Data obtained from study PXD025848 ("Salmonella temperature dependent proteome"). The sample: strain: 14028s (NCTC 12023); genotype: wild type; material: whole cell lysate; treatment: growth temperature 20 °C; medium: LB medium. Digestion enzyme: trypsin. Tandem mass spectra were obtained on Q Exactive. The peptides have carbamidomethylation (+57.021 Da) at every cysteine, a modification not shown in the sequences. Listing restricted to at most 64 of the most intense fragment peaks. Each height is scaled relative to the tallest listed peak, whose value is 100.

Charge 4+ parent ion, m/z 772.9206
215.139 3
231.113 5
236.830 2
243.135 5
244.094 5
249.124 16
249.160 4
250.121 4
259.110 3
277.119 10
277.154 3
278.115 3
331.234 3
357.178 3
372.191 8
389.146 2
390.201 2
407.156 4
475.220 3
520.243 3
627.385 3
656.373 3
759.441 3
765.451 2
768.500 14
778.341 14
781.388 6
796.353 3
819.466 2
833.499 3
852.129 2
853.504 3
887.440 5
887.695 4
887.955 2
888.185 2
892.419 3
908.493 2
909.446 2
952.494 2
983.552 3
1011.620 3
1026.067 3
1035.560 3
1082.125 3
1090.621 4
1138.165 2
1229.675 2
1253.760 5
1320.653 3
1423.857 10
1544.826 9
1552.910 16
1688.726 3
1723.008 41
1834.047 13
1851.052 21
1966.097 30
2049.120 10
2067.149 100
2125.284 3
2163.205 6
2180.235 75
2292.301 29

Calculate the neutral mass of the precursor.
The expression (m/z − 1.00728) × 4 evaluates to 3087.653 Da.

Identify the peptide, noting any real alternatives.
* EFLENYLLTDQGLEAVNKDKPLGAVALK (secure, 99%)

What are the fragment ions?
215.14: LT internal; 243.14: LE internal; 244.09: EN internal; 249.12: a2; 249.16: YL-CO internal; 250.12: NY-CO internal; 259.11: b2-H2O; 277.12: b2; 277.15: YL internal; 278.12: NY internal; 331.23: y3; 357.18: LEN internal; 372.19: b3-H2O; 389.15: ENY-H2O internal; 390.20: b3; 407.16: ENY internal; 520.24: LENY internal; 627.39: y12++; 768.50: y8; 778.34: b6-H2O; 796.35: b6; 819.47: y23+++; 833.50: y16++; 853.50: y17-NH3++; 892.42: b7-NH3; 909.45: b7; 983.55: y19++; 1011.62: y10; 1090.62: y21++; 1138.17: y22-H2O++; 1253.76: y12; 1423.86: y14; 1544.83: precursor++; 1552.91: y15; 1723.01: y17; 1834.05: y18-NH3; 1966.10: y19; 2049.12: y20-H2O; 2067.15: y20; 2163.21: y21-NH3; 2180.24: y21

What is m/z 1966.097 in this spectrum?
The m/z 1966.097 peak is y19, meaning the last 19 residues (DQGLEAVNKDKPLGAVALK), charge 1+.

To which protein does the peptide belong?
Maltose/maltodextrin-binding periplasmic protein (malE, P19576, Salmonella typhimurium), residues 304 to 331 (other genes whose proteins hold it: 5).